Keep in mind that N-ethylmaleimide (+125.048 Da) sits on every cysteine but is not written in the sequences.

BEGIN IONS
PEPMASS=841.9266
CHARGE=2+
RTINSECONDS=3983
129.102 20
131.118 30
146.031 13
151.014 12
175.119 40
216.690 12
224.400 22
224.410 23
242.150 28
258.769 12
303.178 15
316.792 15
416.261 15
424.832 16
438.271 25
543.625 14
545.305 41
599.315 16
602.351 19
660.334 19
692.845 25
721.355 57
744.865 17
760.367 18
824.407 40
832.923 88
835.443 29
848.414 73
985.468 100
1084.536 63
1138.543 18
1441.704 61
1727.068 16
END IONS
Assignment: LQGGGSVVHSTDEIQR
Estimated probability: 99%
Mods: none
Chemical formula: C69H115N23O26
Calculated monoisotopic mass: 1681.8384 Da
Intensity explained: 68%
Precursor neutral mass: 1681.839 Da
Ions assigned:
mz,ion
985.47,y8
832.92,parent-18^2
848.41,y7
1084.54,y9
1441.70,y14
721.36,y14^2
545.31,y4
175.12,y1
835.44,b9
242.15,b2
692.85,y13^2
660.33,y5
1138.54,b12
599.32,b7
416.26,y3
303.18,y2

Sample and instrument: This one is from Drosophila melanogaster. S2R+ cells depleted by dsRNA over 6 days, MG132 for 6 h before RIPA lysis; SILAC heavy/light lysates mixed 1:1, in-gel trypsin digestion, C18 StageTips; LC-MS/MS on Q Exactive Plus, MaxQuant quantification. Conditions of this sample: strain: S2R+; material: cells; genotype: control knockdown (lacZ dsRNA). Proteolytic enzyme: trypsin. Data were collected with HCD fragmentation on Q Exactive Plus.